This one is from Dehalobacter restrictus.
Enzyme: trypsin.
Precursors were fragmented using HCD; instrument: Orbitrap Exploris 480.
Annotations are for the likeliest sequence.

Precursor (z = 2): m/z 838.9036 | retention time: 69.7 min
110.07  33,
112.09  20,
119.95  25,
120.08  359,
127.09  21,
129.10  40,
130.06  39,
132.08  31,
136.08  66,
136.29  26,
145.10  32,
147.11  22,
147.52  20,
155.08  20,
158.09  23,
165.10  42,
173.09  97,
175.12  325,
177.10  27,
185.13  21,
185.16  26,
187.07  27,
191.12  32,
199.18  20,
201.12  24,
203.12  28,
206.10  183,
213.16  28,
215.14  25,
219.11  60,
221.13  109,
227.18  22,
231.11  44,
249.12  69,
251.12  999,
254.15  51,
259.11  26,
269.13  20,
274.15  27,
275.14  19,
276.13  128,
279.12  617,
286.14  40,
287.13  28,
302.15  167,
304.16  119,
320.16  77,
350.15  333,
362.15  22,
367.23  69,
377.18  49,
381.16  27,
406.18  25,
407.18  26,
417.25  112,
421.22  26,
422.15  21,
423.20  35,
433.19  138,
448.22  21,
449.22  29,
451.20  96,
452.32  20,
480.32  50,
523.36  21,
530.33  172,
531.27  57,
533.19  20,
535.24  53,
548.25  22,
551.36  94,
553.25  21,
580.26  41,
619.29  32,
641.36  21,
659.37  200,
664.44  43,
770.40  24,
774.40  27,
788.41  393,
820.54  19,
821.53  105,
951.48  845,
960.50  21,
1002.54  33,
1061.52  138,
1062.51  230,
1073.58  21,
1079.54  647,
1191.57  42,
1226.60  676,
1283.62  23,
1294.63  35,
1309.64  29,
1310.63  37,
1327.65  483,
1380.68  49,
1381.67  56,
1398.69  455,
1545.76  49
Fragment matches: 175.12 [y1]; 304.16 [y2]; 417.25 [y3]; 530.33 [y4]; 659.37 [y5]; 788.41 [y6]; 951.48 [y7]; 1079.54 [y8]; 1226.60 [y9]; 1327.65 [y10]; 1398.69 [y11]; 1545.76 [y12]; 279.12 [b2]; 350.15 [b3]; 451.20 [b4]; 158.09 [y1-17]; 287.13 [y2-17]; 641.36 [y5-18]; 770.40 [y6-18]; 1061.52 [y8-18]; 1062.51 [y8-17]; 531.27 [y8-18^2+]; 1309.64 [y10-18]; 1310.63 [y10-17]; 1380.68 [y11-18]; 1381.67 [y11-17]; 433.19 [b4-18]; 580.26 [b5-18]; 251.12 [a2]; 423.20 [a4]; 145.10 [int AT-28]; 155.08 [int AT-18]; 173.09 [int AT]; 191.12 [int FA-28]; 199.18 [int LI-28]; 219.11 [int FA]; 221.13 [int TF-28]; 227.18 [int LI]; 231.11 [int TF-18]; 249.12 [int TF]; 276.13 [int FQ]; 302.15 [int FAT-18]; 320.16 [int FAT]; 377.18 [int TFQ]; 422.15 [int YEE]; 448.22 [int ATFQ]; 535.24 [int YEEL]; 112.09 [Imm-R-17]; 120.08 [Imm-F]; 136.08 [Imm-Y]
Potential peptides:
#1 MFATFQYEELIER - confident
Modified residues: none; Elemental formula: C77H113N17O23S; Intensity explained: 84%; Bond coverage: 12 of 12; Source protein: Probable nicotinate-nucleotide pyrophosphorylase [carboxylating] (nadC, A0A857DFC3); Position in protein: 1-13; Taxon: Dehalobacter restrictus; Precursor neutral mass: 1675.793 Da